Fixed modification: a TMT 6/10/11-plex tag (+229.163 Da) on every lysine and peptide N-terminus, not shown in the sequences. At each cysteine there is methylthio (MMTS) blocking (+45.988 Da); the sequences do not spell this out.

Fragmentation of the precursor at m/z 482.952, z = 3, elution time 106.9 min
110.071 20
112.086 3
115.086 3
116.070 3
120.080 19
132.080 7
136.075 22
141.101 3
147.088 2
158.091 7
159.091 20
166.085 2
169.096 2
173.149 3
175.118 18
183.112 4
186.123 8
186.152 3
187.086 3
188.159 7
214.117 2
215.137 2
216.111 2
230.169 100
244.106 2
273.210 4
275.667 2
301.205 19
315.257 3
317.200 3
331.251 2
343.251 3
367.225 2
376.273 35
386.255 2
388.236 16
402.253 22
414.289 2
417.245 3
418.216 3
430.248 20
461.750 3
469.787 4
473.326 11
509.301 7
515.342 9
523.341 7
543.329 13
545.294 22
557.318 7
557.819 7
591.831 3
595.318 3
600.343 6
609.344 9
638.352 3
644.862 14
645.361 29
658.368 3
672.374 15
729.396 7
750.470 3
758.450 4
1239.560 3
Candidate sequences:
1. AELEGWRK, 98%
Calculated mass: 1445.8396 Da
Bond coverage: 6 of 7
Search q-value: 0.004
Fragment matches: [(112.086, "imm(R-NH3)"), (159.091, "imm(W)"), (230.169, "cleaved tag"), (273.210, "a1+"), (301.205, "b1+"), (376.273, "y1+"), (388.236, "y4++"), (402.253, "a2+"), (430.248, "b2+"), (509.301, "y6++"), (515.342, "a3+"), (543.329, "b3+"), (672.374, "b4+"), (729.396, "b5+"), (758.450, "y4-NH3+")]

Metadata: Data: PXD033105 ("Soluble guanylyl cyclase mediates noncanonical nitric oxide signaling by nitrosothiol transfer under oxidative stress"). Organisms in this study: Mus musculus and Rattus norvegicus. Digestion of the proteins employed trypsin. Instrument: Q Exactive HF.